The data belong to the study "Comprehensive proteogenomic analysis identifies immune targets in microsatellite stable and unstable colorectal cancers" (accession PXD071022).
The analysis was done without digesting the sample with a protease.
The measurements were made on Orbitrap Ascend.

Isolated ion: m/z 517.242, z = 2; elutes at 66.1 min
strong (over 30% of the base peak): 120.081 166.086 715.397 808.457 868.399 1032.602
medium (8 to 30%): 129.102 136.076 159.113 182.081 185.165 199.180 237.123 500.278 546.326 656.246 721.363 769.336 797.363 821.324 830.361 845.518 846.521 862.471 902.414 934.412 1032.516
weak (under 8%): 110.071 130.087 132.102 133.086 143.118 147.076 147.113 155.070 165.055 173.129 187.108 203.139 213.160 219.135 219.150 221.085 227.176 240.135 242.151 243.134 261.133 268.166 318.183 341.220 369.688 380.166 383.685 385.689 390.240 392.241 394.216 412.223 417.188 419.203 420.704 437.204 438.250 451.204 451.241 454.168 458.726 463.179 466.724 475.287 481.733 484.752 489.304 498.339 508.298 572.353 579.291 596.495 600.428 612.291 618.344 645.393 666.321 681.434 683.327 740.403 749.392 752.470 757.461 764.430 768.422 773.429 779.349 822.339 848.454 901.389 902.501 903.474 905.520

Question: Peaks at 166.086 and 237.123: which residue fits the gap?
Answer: Subtraction gives 71.037, which matches the residue mass of alanine (A) (71.037).

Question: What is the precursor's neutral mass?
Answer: Subtract 1.00728 from the m/z and multiply the result by 2: 1032.469 Da.

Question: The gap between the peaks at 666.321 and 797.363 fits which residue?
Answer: The two peaks differ by 131.042; this matches methionine (M), residue mass 131.040.

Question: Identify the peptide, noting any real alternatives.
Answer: VLNDHSMAF
Est. probability: 0.99

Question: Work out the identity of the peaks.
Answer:
y1: 166.086
y2: 237.123
y7: 821.324
y8: 934.412
b2: 213.160
b5: 579.291
b6: 666.321
b7: 797.363
b8: 868.399
b7-H2O: 779.349
a2: 185.165
internal-NDHS: 454.168
immonium H: 110.071
immonium F: 120.081

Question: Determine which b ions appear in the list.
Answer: b2, b5, b6, b7 and b8.

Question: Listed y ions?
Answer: y1, y2, y7 and y8.

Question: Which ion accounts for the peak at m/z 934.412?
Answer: The ion y8 accounts for m/z 934.412: the last 8 residues (LNDHSMAF), charge 1+.

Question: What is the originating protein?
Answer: Persulfide dioxygenase ETHE1, mitochondrial (ETHE1, O95571), residues 143 to 151.